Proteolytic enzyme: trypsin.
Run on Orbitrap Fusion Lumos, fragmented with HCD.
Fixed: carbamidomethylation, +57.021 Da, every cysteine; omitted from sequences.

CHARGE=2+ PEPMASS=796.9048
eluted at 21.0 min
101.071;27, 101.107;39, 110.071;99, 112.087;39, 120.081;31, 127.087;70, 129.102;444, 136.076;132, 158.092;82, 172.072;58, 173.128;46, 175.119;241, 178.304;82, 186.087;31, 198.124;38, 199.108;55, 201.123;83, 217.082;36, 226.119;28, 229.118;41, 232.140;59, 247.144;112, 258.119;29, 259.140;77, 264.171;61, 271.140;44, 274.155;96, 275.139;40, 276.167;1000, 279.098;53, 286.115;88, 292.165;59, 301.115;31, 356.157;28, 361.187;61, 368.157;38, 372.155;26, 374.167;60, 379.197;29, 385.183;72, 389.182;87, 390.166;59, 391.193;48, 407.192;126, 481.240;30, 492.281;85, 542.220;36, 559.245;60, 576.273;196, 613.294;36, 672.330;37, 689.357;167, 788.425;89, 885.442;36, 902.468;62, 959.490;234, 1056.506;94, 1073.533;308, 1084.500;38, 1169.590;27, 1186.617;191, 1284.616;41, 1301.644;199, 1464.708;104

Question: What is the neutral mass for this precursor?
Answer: Neutral mass = 2 × (m/z − 1.00728) = 1591.795 Da.

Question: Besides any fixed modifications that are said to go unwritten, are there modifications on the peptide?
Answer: None to report.

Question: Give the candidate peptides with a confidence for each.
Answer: KYDINGNVIGQDTR
Match confidence: 99%

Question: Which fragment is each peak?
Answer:
175.119  y1
276.167  y2
391.193  y3
576.273  y5
689.357  y6
788.425  y7
902.468  y8
959.490  y9
1073.533  y10
1186.617  y11
1301.644  y12
1464.708  y13
292.165  b2
407.192  b3
158.092  y1-NH3
259.140  y2-NH3
374.167  y3-NH3
559.245  y5-NH3
672.330  y6-NH3
885.442  y8-NH3
1056.506  y10-NH3
1169.590  y11-NH3
1284.616  y12-NH3
274.155  b2-H2O
275.139  b2-NH3
389.182  b3-H2O
390.166  b3-NH3
101.107  a1
264.171  a2
379.197  a3
172.072  internal NG
186.087  internal GQ
201.123  internal DI-CO
217.082  internal DT
229.118  internal DI
271.140  internal GNV
279.098  internal YD
286.115  internal NGN
301.115  internal GQD
385.183  internal NGNV
101.071  imm(Q)
112.087  imm(R-NH3)
136.076  imm(Y)

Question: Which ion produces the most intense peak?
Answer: Ion: y2. m/z: 276.167. Corresponds to the last 2 residues (TR), charge 1+.

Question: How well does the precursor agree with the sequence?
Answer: Error in ppm: -0.2 (calculated m/z 796.9050).

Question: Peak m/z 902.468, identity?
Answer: Ion y8 is the peak at m/z 902.468: the last 8 residues (NVIGQDTR), charge 1+.